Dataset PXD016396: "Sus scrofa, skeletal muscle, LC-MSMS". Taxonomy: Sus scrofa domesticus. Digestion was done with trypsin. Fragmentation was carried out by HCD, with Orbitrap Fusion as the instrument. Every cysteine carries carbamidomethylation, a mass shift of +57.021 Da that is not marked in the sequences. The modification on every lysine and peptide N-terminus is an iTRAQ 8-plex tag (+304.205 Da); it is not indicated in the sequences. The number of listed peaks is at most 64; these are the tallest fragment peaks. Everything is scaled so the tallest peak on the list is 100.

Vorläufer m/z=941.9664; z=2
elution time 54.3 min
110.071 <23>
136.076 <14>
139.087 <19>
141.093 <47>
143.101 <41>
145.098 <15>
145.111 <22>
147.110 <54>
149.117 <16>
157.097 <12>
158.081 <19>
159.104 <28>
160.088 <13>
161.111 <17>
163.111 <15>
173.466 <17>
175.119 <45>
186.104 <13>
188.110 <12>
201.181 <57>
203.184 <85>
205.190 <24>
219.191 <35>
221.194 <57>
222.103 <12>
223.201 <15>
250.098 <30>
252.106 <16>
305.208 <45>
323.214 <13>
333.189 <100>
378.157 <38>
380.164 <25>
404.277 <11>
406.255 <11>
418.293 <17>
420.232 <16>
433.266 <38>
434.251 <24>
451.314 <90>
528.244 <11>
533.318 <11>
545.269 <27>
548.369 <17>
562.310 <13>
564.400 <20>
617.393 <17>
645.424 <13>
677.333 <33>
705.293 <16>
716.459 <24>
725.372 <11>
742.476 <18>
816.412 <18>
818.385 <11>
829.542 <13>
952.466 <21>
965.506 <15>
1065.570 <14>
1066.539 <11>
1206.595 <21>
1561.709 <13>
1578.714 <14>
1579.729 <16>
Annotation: y1 175.119; y3 333.189; b1 433.266; y5-NH3 528.244; y5 545.269; b2 562.310; b3 677.333; y6 705.293; y7 818.385; b5 952.466; b6 1065.570; y10 1206.595
Putative peptide: QEDFQLLCPDGTR, probability 99%
Formula: C73[13C]7H127N22[15N]O27S
Monoisotopic mass: 1881.9198 Da
Precursor mass error: -0.8 ppm
Intensity explained: 22%
Cleavages seen: 9 of 12
Neutral mass: 1881.918 Da
Residues whose order the peaks leave open: F4-Q5, P9-D10, G11-T12